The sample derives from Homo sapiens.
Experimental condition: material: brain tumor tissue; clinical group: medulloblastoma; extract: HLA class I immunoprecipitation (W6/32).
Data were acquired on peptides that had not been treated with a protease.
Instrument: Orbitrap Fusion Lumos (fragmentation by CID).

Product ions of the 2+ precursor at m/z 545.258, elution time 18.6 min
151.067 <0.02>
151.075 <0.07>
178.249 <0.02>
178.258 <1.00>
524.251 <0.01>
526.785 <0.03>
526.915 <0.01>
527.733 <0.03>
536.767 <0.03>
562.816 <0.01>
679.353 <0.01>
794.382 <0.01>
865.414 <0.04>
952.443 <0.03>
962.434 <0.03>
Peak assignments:
679.35 → y5
865.41 → y7 +AD
952.44 → y8 +S
524.25 → b5
794.38 → b7 +NR
Match: HSADLNRNY
Assignment confidence: fairly high, 90%
Theoretical neutral mass: 1088.4999 Da
Share of listed intensity explained: 7%
Bond coverage: 5 of 8
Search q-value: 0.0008
Protein match: Tyrosine-protein phosphatase non-receptor type 12 (PTPN12, Q05209)
Measured neutral mass: 1088.501 Da